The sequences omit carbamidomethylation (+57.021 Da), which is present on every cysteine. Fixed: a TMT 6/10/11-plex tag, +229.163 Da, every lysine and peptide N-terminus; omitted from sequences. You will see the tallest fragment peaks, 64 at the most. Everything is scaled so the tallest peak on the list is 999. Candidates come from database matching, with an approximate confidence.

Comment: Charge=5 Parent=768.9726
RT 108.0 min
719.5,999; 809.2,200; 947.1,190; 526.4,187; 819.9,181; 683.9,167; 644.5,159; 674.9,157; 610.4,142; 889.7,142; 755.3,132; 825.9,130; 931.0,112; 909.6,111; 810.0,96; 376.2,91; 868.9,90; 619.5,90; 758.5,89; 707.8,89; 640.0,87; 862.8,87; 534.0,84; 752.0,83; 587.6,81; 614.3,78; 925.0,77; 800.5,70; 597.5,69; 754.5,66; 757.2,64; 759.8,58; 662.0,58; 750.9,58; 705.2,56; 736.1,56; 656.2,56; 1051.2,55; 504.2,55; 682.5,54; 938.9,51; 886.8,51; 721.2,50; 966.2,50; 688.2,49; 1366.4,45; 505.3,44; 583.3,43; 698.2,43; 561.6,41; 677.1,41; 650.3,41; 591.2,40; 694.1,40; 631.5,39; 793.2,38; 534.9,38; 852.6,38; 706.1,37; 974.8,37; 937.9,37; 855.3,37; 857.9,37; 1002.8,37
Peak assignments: 947.1 -> y14++ | 526.4 -> b8++ | 683.9 -> b10++ | 889.7 -> y13++ | 909.6 -> b14-H2O++ | 376.2 -> y1+ | 619.5 -> b9++ | 640.0 -> y9++ | 650.3 -> b4+
Call: GFTDADNTWEPEENLDCPELIEAFLNSQK
Match confidence: 99%
Mods: only the fixed ones; Formula: C163[13C]8H256N38[15N]2O58S; Calculated monoisotopic mass: 3839.8242 Da; Error: +0.6 ppm; Intensity explained: 19%; Source protein: Cbx3 protein (Cbx3, Q9DCC5); Position in protein: 53-81; Organism: Mus musculus; Measured neutral mass: 3839.827 Da; Residues the ladder does not order: G1-D4, A5-T8, P11-L15, C17-L20, I21-Q28

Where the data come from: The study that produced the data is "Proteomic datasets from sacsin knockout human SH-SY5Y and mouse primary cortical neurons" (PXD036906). Source species: Mus musculus. The digest was prepared with trypsin. Spectra were acquired by CID fragmentation. MS2 resolution: low (0.5 m/z tolerance).